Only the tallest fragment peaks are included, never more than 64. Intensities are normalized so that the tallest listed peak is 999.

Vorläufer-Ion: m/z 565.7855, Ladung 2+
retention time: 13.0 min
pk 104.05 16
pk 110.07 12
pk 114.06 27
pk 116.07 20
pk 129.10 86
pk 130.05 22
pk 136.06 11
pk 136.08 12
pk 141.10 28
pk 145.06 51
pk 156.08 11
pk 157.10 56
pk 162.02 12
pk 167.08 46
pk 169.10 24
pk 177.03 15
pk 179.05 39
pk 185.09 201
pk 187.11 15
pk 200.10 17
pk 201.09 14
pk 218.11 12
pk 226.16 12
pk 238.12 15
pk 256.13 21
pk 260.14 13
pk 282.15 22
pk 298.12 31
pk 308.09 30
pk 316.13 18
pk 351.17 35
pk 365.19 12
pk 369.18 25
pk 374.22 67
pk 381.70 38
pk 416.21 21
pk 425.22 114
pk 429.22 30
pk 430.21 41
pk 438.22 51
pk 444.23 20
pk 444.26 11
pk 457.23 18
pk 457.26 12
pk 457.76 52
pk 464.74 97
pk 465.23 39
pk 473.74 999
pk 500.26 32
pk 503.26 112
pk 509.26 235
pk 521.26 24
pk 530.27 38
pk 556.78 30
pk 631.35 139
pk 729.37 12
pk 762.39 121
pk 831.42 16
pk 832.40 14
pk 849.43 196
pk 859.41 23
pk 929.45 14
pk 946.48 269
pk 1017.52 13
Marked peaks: y2 (218.11) | y3 (374.22) | y4 (503.26) | y5 (631.35) | y6 (762.39) | y6²⁺ (381.70) | y7 (849.43) | y7²⁺ (425.22) | y8 (946.48) | y8²⁺ (473.74) | y9 (1017.52) | y9²⁺ (509.26) | b1 (114.06) | b2 (185.09) | b3 (282.15) | b4 (369.18) | b8²⁺ (457.23) | b9²⁺ (521.26) | y2-H2O (200.10) | y2-NH3 (201.09) | y7-H2O (831.42) | y7-NH3 (832.40) | y7-H2O²⁺ (416.21) | y8-NH3 (929.45) | y8-H2O²⁺ (464.74) | y8-NH3²⁺ (465.23) | y9-H2O²⁺ (500.26) | b2-H2O (167.08) | b4-H2O (351.17) | a2 (157.10) | p-H2O²⁺ (556.78) | internal AP-CO (141.10) | internal AP (169.10) | internal APS-H2O (238.12) | internal APS (256.13) | internal MK (260.14) | internal PSM-H2O (298.12) | internal PSM (316.13) | internal PSMK (444.23) | internal PSMKER (729.37) | immonium M (104.05)
Interpretation: [+42.0106]-AAPSMKERQA, almost certain, 99%
Mods: acetylation on the N-terminus; Monoisotopic mass: 1129.5550 Da; Precursor error: +1.3 ppm; Explained intensity: 84%; Cleavages seen: 9 of 9; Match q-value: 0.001; From protein: Cytochrome c oxidase assembly factor 6 homolog (Coa6, Q8BGD8); Position in protein: 2-11; Species: Mus musculus

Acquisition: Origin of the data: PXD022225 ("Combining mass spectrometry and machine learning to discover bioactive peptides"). Sample from Mus musculus. Sample details: material: liver; strain: C57BL/KS; genotype: Lepr db/+; health: lean control; time: age 15 weeks. A protease was not used on the sample before the peptides were measured. How were the ions fragmented? By HCD.